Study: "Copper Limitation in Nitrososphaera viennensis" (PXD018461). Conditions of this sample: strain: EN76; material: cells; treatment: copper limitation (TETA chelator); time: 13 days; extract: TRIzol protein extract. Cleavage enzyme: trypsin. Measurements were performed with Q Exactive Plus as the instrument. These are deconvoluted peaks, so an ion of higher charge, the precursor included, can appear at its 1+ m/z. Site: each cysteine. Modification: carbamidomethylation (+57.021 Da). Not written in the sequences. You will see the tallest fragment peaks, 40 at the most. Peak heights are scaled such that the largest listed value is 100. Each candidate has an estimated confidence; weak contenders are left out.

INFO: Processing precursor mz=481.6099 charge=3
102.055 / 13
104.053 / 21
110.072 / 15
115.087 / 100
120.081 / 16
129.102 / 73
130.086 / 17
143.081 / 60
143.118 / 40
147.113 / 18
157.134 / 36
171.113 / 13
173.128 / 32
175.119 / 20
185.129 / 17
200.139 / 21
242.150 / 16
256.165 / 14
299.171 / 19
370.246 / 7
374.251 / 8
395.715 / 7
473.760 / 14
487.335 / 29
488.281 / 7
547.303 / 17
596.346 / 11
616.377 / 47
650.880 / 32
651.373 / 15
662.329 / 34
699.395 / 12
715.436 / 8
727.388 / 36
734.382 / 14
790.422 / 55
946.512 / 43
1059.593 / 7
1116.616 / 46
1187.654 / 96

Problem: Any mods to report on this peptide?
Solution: None to report.

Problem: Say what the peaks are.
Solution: 175.119 (y1 +R), 547.303 (y4 +LQM), 662.329 (y5 +D), 790.422 (y6 +K), 395.715 (y6²⁺), 946.512 (y8 +GV), 473.760 (y8²⁺), 1059.593 (y9 +I), 1116.616 (y10 +G), 1187.654 (y11 +A), 143.081 (b2 +AA), 256.165 (b3 +I), 115.087 (a2), 143.118 (internal GI-CO), 157.134 (internal AI-CO), 171.113 (internal GI), 185.129 (internal AI), 242.150 (internal LQ), 299.171 (internal AGIG), 104.053 (immonium M)

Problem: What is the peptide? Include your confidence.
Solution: AAIAGIGVKDLQMR
How sure: 0.99
Next best: n/a

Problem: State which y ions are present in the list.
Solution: y1, y4, y5, y6, y8, y9, y10 and y11.

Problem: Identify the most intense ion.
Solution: Identity of m/z 115.087: a2 - the first 2 residues (AA), charge 1+, minus CO.